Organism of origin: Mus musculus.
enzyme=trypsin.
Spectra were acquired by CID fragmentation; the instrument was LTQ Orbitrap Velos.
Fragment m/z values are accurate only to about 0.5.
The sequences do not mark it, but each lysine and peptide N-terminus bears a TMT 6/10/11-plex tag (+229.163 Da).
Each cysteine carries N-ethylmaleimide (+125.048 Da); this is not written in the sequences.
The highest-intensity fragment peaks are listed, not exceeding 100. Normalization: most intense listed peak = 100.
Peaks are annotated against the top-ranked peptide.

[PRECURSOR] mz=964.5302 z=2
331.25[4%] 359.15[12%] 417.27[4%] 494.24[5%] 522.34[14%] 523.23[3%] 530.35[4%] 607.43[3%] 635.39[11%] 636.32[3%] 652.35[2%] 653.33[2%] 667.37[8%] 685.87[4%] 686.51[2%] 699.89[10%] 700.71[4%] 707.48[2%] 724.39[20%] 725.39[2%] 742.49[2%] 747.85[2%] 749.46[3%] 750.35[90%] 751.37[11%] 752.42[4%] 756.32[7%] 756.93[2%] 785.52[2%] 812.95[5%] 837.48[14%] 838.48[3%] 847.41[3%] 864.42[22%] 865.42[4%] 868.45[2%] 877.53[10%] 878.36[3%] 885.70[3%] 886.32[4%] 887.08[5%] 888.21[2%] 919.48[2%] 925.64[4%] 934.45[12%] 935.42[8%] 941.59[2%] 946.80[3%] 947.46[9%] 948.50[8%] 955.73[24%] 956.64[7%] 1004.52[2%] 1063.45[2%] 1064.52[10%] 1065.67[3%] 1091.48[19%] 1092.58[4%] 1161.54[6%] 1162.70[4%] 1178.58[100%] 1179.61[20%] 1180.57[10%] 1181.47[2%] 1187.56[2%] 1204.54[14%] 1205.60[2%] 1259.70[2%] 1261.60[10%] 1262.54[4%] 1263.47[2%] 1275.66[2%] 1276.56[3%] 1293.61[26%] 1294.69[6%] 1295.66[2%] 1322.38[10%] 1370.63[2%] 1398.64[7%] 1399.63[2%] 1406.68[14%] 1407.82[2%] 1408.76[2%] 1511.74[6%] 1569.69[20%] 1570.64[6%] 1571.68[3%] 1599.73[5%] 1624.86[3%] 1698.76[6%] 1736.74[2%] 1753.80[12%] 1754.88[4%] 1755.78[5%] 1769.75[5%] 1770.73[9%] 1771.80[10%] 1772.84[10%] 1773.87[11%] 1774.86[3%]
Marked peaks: 331.25: a1 | 359.15: b1 | 417.27: y3 | 494.24: a2 | 522.34: b2 | 523.23: b2 13C | 530.35: y4 | 607.43: a3 | 635.39: b3 | 636.32: b3 13C | 667.37: y5 | 699.89: b10++ | 724.39: y6 | 725.39: y6 13C | 750.35: b4 | 751.37: b4 13C | 785.52: y13++ | 837.48: y7 | 838.48: y7 13C | 847.41: b5-NH3 | 864.42: b5 | 865.42: b5 13C | 877.53: b13++ | 947.46: y8-H2O | 955.73: p-H2O++ | 1063.45: a7 | 1064.52: y9 | 1065.67: y9 13C | 1091.48: b7 | 1092.58: b7 13C | 1161.54: y10-NH3 | 1162.70: y10-NH3 13C | 1178.58: y10 | 1179.61: y10 13C | 1187.56: b8-NH3 | 1204.54: b8 | 1205.60: b8 13C | 1261.60: b9 | 1262.54: b9 13C | 1275.66: y11-H2O | 1276.56: y11-NH3 | 1293.61: y11 | 1294.69: y11 13C | 1398.64: b10 | 1399.63: b10 13C | 1406.68: y12 | 1407.82: y12 13C | 1511.74: b11 | 1569.69: y13 | 1570.64: y13 13C | 1624.86: b12 | 1753.80: b13 | 1754.88: b13 13C
Top hit: EYLDNVQLGHILER
Confidence: 0.99
Close rivals: none
Chemical formula: C83[13C]4H139N22[15N]O26; Calculated monoisotopic mass: 1927.0366 Da; Mass error: +4.8 ppm; Share of listed intensity explained: 74%; Bond coverage: 12 of 13; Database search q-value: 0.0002; Source protein: ATP-binding cassette sub-family D member 3 (Abcd3, P55096); Protein positions: 544-557; Taxon: Mus musculus; Measured neutral mass: 1927.046 Da; Residues the ladder does not order: V6-Q7